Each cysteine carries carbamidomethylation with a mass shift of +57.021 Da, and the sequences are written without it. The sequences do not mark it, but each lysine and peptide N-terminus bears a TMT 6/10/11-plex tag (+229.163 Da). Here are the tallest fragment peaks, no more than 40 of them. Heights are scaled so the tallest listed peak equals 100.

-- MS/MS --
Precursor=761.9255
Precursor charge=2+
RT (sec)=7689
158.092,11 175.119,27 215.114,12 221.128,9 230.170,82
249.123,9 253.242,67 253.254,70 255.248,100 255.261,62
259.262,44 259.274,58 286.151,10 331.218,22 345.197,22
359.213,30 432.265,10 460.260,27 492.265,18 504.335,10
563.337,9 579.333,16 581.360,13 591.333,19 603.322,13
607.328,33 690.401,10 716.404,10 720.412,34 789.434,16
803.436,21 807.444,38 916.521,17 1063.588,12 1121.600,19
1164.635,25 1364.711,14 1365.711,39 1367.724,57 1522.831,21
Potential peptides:
1. ETFLSLGGSVAGR	99%
PTMs: only the fixed ones | Chemical formula: C64[13C]4H112N17[15N]O21 | Mass error: +0.7 ppm | Backbone bonds with an ion: 8 of 12 | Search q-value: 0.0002 | Protein match: Oligopeptidase A (MGAL_10B077997, A0A8B6HDJ6) | Residues: 565-577 | Organism: Mytilus galloprovincialis | Stretches of unproven order: G7-S9, V10-G12
Annotated peaks:
- y1-17, 158.092
- y1, 175.119
- y2-17, 215.114
- whole tag, 230.170
- y3-17, 286.151
- a1, 331.218
- b1, 359.213
- a2, 432.265
- b2, 460.260
- a3, 579.333
- y7, 603.322
- b3, 607.328
- y8, 716.404
- b4, 720.412
- b5-18, 789.434
- y9, 803.436
- b5, 807.444
- y10, 916.521
- y11, 1063.588
- b9, 1121.600
- y12, 1164.635

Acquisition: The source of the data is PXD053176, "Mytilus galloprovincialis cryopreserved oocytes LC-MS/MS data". The material is from Mytilus galloprovincialis. Conditions of this sample: material: oocytes; multiplexed conditions: seawater control, DMSO 1.5 M, ethylene glycol 1.5 M, each cryoprotectant with flash freezing or monitored slow freezing; fraction: 6. The enzyme used for digestion was trypsin. Acquired on LTQ Orbitrap Elite.